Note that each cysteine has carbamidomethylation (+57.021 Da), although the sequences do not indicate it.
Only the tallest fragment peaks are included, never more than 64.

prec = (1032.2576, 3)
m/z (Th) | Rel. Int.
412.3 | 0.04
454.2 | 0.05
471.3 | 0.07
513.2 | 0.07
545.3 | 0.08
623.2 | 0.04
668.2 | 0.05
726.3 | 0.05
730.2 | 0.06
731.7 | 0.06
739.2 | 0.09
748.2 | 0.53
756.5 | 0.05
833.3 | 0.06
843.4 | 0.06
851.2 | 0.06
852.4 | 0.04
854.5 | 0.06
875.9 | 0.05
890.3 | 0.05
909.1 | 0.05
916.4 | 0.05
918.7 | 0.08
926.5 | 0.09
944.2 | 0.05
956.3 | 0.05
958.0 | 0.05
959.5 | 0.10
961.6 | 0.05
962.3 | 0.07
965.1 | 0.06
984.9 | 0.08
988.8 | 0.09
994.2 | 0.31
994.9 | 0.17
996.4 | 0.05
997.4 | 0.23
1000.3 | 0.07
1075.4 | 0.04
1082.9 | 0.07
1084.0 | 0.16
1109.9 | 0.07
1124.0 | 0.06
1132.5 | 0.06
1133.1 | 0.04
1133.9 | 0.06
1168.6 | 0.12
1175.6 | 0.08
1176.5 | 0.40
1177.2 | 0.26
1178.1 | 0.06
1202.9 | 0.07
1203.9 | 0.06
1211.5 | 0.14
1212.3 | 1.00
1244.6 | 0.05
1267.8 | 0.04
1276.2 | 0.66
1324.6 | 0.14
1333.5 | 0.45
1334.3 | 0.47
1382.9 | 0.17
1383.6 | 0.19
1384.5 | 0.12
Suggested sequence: DSKVDKASVNEIVLVGGSTRIPRVQKLVS, fairly confident
Formula: C134H236N40O43
Precursor mass error: -0.0 ppm
Intensity explained: 35%
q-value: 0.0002
Observed mass: 3093.751 Da
Stretches of unproven order: S2-K3, K6-A7, S8-E11, I12-G17, S18-I21, P22-V28
Fragment assignments:
926.5 y8
1383.6 y12
961.6 y18^2
1176.5 y22^2
1276.2 y24^2 +KA
1333.5 y25^2 +D
1382.9 y26^2 +V
994.2 y28^3 +SK
545.3 b5
997.4 b28^3
726.3 b7-18
1211.5 b23^2 or y23^2
1384.5 y12 13C

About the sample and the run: Taxonomy: Schizosaccharomyces pombe OY26. Digestion: Asp-N. Measured on LTQ Orbitrap Elite (CID). Fragment masses are of low resolution, good to about 0.5 m/z.